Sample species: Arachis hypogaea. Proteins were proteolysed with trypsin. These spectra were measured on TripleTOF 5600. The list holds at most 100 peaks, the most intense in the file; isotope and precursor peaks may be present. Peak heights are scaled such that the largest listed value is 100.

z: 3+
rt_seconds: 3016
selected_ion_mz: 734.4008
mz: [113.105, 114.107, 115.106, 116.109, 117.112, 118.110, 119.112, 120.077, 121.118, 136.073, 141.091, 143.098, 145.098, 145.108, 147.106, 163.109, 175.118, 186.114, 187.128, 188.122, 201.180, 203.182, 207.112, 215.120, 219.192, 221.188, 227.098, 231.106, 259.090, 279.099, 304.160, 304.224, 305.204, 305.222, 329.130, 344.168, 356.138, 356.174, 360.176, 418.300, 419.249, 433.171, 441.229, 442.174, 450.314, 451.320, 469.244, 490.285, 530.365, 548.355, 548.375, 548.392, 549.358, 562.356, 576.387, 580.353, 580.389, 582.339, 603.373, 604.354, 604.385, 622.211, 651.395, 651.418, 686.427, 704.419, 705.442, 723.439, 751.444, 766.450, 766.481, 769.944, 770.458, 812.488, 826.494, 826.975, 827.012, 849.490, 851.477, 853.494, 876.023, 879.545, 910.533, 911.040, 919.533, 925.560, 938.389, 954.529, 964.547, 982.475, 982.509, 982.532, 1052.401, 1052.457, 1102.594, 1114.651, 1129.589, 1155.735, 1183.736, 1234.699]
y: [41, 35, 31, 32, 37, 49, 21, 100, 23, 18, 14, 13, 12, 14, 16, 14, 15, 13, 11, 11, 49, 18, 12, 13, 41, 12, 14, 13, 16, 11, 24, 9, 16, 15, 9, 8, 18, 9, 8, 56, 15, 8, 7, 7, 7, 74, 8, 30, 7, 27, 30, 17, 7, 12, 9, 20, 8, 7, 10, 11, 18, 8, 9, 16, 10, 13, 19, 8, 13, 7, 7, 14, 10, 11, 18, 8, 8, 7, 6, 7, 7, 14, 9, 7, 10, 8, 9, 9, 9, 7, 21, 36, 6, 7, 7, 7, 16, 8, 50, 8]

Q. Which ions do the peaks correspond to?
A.
451.32	y1
548.38	y2
419.25	b1
490.29	b2
603.37	b3
704.42	b4
982.51	b6
1129.59	b7
686.43	b4-18
849.49	b5-18
136.07	imm. Y
113.11	reporter
114.11	reporter
115.11	reporter
116.11	reporter
117.11	reporter
118.11	reporter
119.11	reporter
121.12	reporter

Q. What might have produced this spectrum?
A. [+304.2054]-NALTYDFFTEFPK[+304.2054] (high, 99%)